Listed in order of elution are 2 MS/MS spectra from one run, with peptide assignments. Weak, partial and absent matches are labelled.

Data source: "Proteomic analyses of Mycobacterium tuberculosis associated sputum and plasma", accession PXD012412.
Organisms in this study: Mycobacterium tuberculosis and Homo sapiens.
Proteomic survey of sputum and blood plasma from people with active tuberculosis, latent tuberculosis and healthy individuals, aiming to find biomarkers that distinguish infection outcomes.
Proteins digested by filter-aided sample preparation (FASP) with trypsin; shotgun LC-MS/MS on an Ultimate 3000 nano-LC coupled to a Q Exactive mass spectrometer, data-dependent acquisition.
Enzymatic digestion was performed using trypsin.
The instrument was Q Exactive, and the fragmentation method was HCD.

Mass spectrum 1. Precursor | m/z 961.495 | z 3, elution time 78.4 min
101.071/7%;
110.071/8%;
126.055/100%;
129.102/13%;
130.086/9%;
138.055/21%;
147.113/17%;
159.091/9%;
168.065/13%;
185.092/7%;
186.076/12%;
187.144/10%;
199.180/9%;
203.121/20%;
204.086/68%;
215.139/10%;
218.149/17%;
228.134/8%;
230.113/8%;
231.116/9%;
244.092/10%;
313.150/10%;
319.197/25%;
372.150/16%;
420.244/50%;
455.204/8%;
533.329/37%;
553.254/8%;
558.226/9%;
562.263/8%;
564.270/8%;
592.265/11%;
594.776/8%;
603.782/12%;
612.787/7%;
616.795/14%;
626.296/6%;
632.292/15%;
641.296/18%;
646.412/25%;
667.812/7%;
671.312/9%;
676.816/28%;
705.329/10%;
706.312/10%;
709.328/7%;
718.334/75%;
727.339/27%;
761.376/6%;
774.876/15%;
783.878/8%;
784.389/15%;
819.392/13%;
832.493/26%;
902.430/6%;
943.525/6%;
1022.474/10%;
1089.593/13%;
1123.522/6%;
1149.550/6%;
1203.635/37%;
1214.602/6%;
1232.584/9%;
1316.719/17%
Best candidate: MVSHHNLT(hexnac)TGATLINEQWLLTTAK
Reliability: tentative, 60%
Next best: MVSHHN(hexnac)LTTGATLINEQWLLTTAK - speculative, 15%; MVSHHNLTT(hexnac)GATLINEQWLLTTAK - speculative, 10%
The fragments leave the site open.
Assigned peaks (best match): 101.071 Q immonium; 110.071 H immonium; 129.102 y1-H2O; 130.086 y1-NH3; 147.113 y1; 159.091 W immonium; 187.144 internal TL-CO; 203.121 a2; 215.139 internal TL; 218.149 y2; 228.134 internal NL; 230.113 internal TGA; 231.116 b2; 244.092 internal NE; 319.197 y3; 372.150 internal NEQ; 420.244 y4; 455.204 b4; 533.329 y5; 553.254 b8-H2O++; 558.226 internal NEQW; 562.263 b8++; 564.270 a5; 592.265 b5; 603.782 b9-H2O++; 612.787 b9++; 632.292 b10-H2O++; 641.296 b10++; 646.412 y6; 667.812 b11-H2O++; 676.816 b11++; 706.312 b6; 718.334 b12-H2O++; 727.339 b12++; 774.876 b13-H2O++; 783.878 b13++; 819.392 b7; 832.493 y7; 943.525 y8-NH3; 1089.593 y9; 1123.522 b8; 1203.635 y10; 1316.719 y11

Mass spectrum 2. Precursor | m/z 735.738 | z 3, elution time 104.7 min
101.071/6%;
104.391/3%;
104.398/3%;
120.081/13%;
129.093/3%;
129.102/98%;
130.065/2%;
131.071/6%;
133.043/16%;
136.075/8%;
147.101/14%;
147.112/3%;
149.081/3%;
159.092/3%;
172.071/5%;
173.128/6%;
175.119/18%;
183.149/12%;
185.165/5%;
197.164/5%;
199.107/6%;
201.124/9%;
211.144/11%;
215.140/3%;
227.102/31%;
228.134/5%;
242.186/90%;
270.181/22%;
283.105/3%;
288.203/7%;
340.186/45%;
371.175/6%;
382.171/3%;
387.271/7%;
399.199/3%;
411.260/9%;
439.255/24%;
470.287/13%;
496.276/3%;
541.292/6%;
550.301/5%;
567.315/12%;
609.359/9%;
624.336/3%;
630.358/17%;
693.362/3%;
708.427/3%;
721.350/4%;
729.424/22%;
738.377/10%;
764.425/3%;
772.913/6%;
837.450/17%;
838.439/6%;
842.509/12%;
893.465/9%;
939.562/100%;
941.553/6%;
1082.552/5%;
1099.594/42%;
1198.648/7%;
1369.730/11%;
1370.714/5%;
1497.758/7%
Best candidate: (cam)-VLPELVQGNVC(cam)PLVNEVLR
Reliability: fair, 70%
Assigned peaks: 101.071 Q immonium; 129.102 a1; 133.043 C(cam) immonium; 172.071 internal GN; 175.119 y1; 183.149 internal LP-CO; 199.107 internal PE-CO; 211.144 internal LP; 227.102 internal PE; 228.134 internal VQ; 242.186 a2; 270.181 b2; 288.203 y2; 340.186 internal LPE; 371.175 internal C(cam)PL; 387.271 y3; 399.199 internal VQGN; 439.255 internal PELV; 470.287 y8++; 496.276 b4; 541.292 y9-H2O++; 550.301 y9++; 567.315 internal PELVQ; 609.359 b5; 624.336 internal PELVQG; 630.358 y5; 708.427 b6; 729.424 y6; 842.509 y7; 939.562 y8; 1099.594 y9; 1369.730 y12